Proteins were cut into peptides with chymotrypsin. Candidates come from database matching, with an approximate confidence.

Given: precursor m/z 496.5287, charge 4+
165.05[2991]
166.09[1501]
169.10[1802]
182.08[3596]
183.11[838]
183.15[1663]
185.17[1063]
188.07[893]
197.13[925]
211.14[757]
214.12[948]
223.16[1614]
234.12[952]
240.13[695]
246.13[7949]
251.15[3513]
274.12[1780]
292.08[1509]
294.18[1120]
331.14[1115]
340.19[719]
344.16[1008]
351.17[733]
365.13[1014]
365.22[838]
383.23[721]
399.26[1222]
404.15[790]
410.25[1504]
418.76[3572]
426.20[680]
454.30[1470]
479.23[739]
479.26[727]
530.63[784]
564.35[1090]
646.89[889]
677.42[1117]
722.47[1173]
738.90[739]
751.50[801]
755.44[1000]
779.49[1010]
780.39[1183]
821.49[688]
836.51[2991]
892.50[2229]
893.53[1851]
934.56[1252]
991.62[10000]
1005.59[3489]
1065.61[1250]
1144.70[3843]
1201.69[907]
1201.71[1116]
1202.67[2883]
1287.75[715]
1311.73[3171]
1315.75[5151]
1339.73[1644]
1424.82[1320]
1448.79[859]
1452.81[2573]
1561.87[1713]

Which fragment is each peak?
182.08,y(1) +Y
251.15,b(2) +LH
479.26,b(4) +DI
240.13,b(4) 2+
892.50,b(8)
1005.59,b(9) +L
1201.71,b(11) +PV
1315.75,b(12) +N
1452.81,b(13) +H
530.63,b(14) 3+ +H
223.16,a(2)
1287.75,a(12)
1424.82,a(13)

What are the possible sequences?
LHDIVRGTLPVNHHVIY
Probability correct: 99%

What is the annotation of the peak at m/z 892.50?
m/z 892.50: b(8), the first 8 residues (LHDIVRGT), charge 1+.

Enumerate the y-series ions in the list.
y1.

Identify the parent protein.
26S proteasome non-ATPase regulatory subunit 7 (rpn-8, O61792), residues 245 to 261.